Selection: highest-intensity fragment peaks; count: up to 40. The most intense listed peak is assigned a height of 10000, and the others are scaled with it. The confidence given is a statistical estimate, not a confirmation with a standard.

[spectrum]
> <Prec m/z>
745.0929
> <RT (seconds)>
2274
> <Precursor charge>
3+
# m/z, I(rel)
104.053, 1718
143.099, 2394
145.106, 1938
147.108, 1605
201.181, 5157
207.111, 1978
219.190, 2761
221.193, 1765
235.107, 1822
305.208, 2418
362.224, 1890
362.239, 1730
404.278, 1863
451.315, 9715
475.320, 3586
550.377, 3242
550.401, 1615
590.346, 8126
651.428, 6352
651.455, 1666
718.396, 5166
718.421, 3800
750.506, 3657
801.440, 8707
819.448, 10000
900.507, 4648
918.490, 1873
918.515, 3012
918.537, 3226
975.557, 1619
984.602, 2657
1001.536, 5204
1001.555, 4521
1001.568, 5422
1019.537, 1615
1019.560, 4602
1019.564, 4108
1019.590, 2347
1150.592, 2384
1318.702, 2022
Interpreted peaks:
y1	451.315
y2	550.377
y3	651.428
y4	750.506
y6	984.602
b1	362.239
b2	475.320
b3	590.346
b4	718.396
b5	819.448
b6	918.515
b7	1019.564
b8	1150.592
b5-H2O	801.440
b6-H2O	900.507
b7-H2O	1001.555
b10-H2O	1318.702
SF-CO internal	207.111
SF internal	235.107
imm M	104.053
Peptide: [iTRAQ8plex]-GIDQTVTMVSFVTVK[iTRAQ8plex]
Match confidence: firm
PTMs: an iTRAQ 8-plex tag on the N-terminus and an iTRAQ 8-plex tag on K15
Formula: C86[13C]14H169N23[15N]2O29S
Calculated mass: 2232.2649 Da
Intensity explained: 62%
Bonds covered: 13 of 14
Neutral mass: 2232.257 Da
Residues whose order the peaks leave open: S10-F11

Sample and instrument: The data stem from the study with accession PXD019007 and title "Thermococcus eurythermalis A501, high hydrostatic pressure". The specimen is from Thermococcus eurythermalis. Recorded for this sample: strain: A501; material: cells; medium: Thermococcales rich medium; genome: CP008887-CP008888. Enzyme used for proteolysis: trypsin. Note that the instrument was TripleTOF 5600.